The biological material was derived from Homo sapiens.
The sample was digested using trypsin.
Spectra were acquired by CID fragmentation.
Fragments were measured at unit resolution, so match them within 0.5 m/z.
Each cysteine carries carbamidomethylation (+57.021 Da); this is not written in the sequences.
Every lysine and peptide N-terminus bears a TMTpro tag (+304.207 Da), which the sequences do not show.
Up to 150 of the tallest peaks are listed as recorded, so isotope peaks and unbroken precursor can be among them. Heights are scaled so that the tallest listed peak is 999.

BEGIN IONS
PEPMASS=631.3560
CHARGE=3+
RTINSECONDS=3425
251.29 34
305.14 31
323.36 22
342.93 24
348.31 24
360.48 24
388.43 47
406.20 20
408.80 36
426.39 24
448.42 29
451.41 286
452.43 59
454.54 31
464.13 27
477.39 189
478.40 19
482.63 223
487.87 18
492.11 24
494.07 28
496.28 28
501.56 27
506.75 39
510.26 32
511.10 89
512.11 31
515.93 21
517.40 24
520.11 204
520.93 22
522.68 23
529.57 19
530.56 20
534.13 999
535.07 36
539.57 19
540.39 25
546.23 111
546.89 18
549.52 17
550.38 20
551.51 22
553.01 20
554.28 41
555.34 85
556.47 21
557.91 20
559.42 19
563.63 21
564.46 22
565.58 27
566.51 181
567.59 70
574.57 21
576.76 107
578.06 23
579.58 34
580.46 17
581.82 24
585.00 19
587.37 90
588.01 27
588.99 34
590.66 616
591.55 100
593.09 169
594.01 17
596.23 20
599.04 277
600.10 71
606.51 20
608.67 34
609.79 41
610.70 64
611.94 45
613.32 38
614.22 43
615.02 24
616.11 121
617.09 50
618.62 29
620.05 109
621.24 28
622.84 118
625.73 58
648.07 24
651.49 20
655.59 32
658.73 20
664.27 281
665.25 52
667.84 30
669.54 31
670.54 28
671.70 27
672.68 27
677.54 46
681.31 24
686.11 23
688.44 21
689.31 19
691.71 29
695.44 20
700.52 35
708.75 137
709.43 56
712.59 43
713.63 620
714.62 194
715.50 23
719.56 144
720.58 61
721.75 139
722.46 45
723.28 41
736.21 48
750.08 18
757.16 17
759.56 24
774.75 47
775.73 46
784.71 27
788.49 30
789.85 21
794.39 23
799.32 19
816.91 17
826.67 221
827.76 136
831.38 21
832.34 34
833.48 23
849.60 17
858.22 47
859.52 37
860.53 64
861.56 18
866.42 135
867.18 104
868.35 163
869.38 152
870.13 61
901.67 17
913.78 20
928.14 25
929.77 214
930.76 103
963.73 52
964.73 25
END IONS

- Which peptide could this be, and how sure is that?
  GDNQPLHIFDK
Confidence: confident

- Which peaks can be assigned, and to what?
  451.41,y1
566.51,y2
713.63,y3
826.67,y4
963.73,y5
482.63,y5^2+
587.37,y7^2+
708.75,y9^2+
477.39,b2
719.56,b4
929.77,b6
534.13,b7^2+
590.66,b8^2+
664.27,b9^2+
721.75,b10^2+
452.43,y1 isotope
478.40,b2 isotope
567.59,y2 isotope
714.62,y3 isotope
720.58,b4 isotope
827.76,y4 isotope
930.76,b6 isotope
964.73,y5 isotope